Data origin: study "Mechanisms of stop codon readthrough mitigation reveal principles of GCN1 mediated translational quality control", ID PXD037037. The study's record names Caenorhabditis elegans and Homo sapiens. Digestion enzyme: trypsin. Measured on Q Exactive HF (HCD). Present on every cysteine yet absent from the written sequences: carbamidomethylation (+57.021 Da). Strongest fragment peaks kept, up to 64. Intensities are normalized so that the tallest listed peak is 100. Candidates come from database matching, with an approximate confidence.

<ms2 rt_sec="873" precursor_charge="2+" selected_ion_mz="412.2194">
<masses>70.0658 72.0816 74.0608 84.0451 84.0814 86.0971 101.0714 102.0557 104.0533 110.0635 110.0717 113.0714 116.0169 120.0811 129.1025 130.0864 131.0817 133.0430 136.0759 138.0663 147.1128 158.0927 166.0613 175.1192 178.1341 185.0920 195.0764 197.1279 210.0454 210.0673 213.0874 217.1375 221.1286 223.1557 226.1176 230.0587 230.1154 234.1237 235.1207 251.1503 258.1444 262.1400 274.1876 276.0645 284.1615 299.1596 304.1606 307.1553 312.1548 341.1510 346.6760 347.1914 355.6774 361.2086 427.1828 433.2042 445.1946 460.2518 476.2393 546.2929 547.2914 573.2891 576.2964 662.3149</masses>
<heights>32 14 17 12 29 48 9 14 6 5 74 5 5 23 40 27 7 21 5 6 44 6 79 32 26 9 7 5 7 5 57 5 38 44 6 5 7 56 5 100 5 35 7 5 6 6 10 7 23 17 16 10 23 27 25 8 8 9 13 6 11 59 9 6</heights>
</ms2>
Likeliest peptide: LHPDVDK
Probability: 99%
Precursor error: +0.8 ppm | Explained intensity: 57% | From protein: Glycogen [starch] synthase (gsy-1, Q9U2D9) | Location: 637-643 | Protein's organism: Caenorhabditis elegans | Observed mass: 822.424 Da | Stretches of unproven order: none
Peak annotations: 251.1503 b2 | 110.0717 immonium H | 573.2891 y5 | 213.0874 PD internal | 86.0971 immonium L/I | 147.1128 y1 | 223.1557 a2 | 129.1025 y1-18 | 262.1400 y2 | 70.0658 immonium P | 84.0814 immonium K-17 | 361.2086 y3 | 130.0864 y1-17 | 427.1828 PDVD internal | 355.6774 y6^2 | 312.1548 PDV internal | 346.6760 y6-18^2 | 72.0816 immonium V | 476.2393 y4 | 185.0920 PD-28 internal | 235.1207 HP internal